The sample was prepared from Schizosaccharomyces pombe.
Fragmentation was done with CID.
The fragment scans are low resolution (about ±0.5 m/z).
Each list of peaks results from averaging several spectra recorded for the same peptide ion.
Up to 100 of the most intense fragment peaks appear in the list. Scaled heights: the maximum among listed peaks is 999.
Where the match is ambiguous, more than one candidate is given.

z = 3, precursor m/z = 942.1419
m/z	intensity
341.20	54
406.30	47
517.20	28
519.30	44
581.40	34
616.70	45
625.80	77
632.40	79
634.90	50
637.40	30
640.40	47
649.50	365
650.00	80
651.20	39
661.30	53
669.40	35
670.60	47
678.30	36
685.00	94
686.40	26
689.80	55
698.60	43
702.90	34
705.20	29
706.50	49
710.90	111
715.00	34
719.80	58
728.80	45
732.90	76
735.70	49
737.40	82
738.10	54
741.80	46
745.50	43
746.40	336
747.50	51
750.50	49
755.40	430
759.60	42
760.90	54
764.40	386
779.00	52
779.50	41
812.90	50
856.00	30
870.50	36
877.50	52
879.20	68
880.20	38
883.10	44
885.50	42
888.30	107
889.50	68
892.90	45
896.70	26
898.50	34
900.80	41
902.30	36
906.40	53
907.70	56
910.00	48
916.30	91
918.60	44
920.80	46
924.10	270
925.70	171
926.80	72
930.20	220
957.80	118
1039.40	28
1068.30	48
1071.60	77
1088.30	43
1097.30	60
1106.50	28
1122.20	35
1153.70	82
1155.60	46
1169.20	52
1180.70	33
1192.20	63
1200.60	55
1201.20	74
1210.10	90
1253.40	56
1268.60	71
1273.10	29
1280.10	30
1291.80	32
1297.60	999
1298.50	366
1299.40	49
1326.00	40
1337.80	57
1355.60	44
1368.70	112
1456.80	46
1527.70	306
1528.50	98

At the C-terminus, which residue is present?
Arginine, symbol R.

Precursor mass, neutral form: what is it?
In daltons, 2823.404, from (m/z − 1.00728) × 3.

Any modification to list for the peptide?
No modifications to list.

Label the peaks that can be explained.
y4: 406.30
y5: 519.30
y6: 632.40
y7: 745.50
y10: 1071.60
y11: 1200.60
y12: 1297.60
y12^2: 649.50
y13: 1368.70
y13^2: 685.00
y15^2: 779.00
b11: 1155.60
b12: 1268.60
b13: 1355.60
b13^2: 678.30
b14: 1456.80
b15: 1527.70
b15^2: 764.40
b16^2: 812.90
b17^2: 877.50
b22^2: 1153.70
b23^2: 1210.10
b15-H2O^2: 755.40
b18-H2O^2: 925.70
y12+i: 1298.50
b15+i: 1528.50

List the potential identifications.
TLEGHSGWVTSLSTAPENPDILLSGSR (confidence 0.99)

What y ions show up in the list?
y4, y5, y6, y7, y10, y11, y12, y13 and y15.

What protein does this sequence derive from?
Small ribosomal subunit protein RACK1 (cpc2, Q10281), residues 10 to 36.

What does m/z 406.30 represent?
That's y4 at m/z 406.30, in other words the last 4 residues (SGSR), charge 1+.